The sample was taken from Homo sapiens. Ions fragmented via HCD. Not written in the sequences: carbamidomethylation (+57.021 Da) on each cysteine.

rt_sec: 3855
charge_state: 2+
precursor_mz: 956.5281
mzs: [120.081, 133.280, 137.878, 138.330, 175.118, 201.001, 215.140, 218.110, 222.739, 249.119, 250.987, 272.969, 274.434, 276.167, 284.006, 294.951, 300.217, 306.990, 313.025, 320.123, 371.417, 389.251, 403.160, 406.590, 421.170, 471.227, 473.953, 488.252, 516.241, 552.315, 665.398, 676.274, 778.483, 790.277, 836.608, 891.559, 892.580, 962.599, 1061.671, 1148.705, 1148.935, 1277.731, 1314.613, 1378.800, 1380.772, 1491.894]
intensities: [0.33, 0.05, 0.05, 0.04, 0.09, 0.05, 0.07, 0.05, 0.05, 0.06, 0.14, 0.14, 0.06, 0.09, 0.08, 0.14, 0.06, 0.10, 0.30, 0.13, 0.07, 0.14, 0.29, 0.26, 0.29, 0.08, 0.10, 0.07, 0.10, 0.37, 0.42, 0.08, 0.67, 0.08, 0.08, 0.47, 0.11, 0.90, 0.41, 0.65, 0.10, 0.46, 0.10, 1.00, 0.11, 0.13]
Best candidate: GDFTLTESVAILLYLTR [very high]
Modifications: none | Molecular formula: C88H142N20O27 | Calculated mass: 1911.0353 Da | Mass error: +3.3 ppm | Cleavages seen: 14 of 16 | Measured neutral mass: 1911.042 Da | Stretches of unproven order: G1-F3
Peak annotations:
* 175.118 = y1 +R
* 276.167 = y2 +T
* 389.251 = y3 +L
* 552.315 = y4 +Y
* 665.398 = y5 +L
* 778.483 = y6 +L
* 891.559 = y7 +I
* 962.599 = y8 +A
* 1061.671 = y9 +V
* 1148.705 = y10 +S
* 1277.731 = y11 +E
* 1378.800 = y12 +T
* 1491.894 = y13 +L
* 320.123 = b3 +GDF
* 421.170 = b4 +T
* 403.160 = b4-18
* 516.241 = b5-18
* 215.140 = internal TL
* 120.081 = imm(F)